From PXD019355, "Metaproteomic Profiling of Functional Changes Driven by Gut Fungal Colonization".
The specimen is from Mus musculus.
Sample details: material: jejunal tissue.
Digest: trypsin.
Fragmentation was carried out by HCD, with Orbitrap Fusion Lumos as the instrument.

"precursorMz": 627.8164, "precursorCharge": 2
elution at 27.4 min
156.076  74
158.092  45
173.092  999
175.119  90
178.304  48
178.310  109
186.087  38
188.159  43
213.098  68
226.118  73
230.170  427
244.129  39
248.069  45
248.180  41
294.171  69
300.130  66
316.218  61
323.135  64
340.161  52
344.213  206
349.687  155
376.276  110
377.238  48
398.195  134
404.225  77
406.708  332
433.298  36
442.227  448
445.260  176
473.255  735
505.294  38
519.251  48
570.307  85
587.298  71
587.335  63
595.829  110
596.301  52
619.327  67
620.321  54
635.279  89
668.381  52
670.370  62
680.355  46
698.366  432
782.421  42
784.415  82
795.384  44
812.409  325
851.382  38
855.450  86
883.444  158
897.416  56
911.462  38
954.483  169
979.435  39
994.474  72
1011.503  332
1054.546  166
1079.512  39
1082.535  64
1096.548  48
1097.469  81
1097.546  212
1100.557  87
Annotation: 158.092: internal NA-CO, 173.092: y2+, 186.087: internal NA, 226.118: y3-H2O+, 230.170: cleaved tag, 244.129: y3+, 316.218: a1+, 340.161: internal PQN, 344.213: b1+, 445.260: a2+, 473.255: b2+, 570.307: b3+, 670.370: a4+, 680.355: b4-H2O+, 698.366: b4+, 784.415: a5+, 795.384: b5-NH3+, 812.409: b5+, 855.450: a6+, 883.444: b6+, 954.483: b7+, 994.474: b8-NH3+, 1011.503: b8+, 1054.546: a9+, 1082.535: b9+
First choice: (+229.16)-NEPQNAAGAPG
Estimated probability: 99%
Precursor mass error: -1.6 ppm
Matched intensity: 60%
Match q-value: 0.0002
Protein match: Ras-related protein Rab-5C (Rab5c, P35278)
Position in protein: 185-195
Taxon: Mus musculus
Peptide ends: one end was not made by the enzyme
Order not fixed by the main ion series: P10-G11